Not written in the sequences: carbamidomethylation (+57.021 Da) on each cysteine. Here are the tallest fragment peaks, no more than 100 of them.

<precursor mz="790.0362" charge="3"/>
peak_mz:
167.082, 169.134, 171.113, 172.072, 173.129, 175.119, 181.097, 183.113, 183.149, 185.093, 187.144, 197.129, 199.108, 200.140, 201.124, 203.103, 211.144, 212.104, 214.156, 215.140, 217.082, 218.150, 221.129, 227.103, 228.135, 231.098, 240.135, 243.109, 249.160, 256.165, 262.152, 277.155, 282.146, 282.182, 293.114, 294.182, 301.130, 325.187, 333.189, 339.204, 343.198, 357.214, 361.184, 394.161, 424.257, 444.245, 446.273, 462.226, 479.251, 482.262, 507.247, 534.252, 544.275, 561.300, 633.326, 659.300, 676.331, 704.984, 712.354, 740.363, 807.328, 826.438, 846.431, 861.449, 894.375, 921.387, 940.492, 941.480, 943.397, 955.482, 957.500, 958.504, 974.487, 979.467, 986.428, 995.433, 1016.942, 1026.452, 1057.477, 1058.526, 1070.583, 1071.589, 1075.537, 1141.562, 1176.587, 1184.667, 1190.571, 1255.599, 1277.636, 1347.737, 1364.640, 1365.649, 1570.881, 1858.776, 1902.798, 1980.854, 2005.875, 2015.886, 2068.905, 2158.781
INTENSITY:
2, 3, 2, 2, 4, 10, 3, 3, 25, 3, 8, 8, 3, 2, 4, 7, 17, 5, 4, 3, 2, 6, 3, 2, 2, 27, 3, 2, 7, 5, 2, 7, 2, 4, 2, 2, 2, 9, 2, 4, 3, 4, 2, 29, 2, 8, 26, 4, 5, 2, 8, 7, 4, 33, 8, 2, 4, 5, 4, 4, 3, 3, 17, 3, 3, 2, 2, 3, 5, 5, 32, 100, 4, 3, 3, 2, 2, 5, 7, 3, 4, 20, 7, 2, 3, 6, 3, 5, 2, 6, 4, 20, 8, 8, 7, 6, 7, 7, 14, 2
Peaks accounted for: y1 = 175.119 | y2 = 262.152 | y3 = 333.189 | y4 = 446.273 | y5 = 561.300 | y6 = 676.331 | y8 = 846.431 | y9 = 974.487 | y10 = 1075.537 | y11 = 1176.587 | y12 = 1277.636 | y18 = 1902.798 | y19 = 2015.886 | y20+++ = 704.984 | b3 = 256.165 | y5-NH3 = 544.275 | y6-NH3 = 659.300 | y10-NH3 = 1058.526 | y18-NH3++ = 943.397
Candidates:
- GVVPLAGTDNETTTQGLDDLASR with a calcium ion in place of two protons (+37.947 Da) (unlocalised) (highly likely)
Organism: Schistosoma mansoni

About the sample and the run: Material from Schistosoma mansoni was analysed. Recorded for this sample: material: esophageal fragment; time: adult, 45 days after mouse infection. Proteolysis: trypsin.